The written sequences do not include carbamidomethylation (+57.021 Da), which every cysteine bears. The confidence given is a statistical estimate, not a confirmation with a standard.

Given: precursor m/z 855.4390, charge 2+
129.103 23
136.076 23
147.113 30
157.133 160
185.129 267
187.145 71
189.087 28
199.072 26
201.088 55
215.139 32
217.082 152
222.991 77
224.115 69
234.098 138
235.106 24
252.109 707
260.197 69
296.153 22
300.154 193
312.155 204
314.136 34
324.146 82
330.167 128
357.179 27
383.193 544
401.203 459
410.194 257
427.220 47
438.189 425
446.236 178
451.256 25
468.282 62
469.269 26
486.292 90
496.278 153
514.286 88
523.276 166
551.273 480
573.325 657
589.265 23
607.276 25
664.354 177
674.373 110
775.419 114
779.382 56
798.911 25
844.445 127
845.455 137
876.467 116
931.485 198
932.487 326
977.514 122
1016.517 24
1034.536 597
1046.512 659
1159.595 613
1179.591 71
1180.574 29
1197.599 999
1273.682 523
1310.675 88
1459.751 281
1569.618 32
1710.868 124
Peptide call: GGHWLIDSPISTPSSR (90%)
Formula: C75H116N22O24
Calculated mass: 1708.8533 Da
Error: +5.9 ppm
Explained intensity: 38%
Bonds covered: 7 of 15
Precursor neutral mass: 1708.863 Da
Annotated peaks: 252.11 -> b3 | 1046.51 -> y10 | 1159.60 -> y11 | 551.27 -> b5 | 438.19 -> b4 | 410.19 -> a4 | 931.49 -> y9 | 446.24 -> y4 | 664.35 -> b6 | 523.28 -> a5 | 496.28 -> internal-PISTP | 234.10 -> b3-H2O | 845.46 -> y8 13C | 844.45 -> y8 | 224.12 -> a3 | 779.38 -> b7

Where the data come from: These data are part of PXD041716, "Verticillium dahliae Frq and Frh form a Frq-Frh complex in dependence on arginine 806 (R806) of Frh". The sample comes from Verticillium dahliae JR2. Conditions of this sample: strain: JR2; material: mycelium; medium: simulated xylem medium; time: 2 days; extract: GFP pull-down eluate. The protease here was trypsin. Mass spectrometer used: Q Exactive HF. Processing: isotope clusters collapsed and converted to charge 1; other peaks left as measured.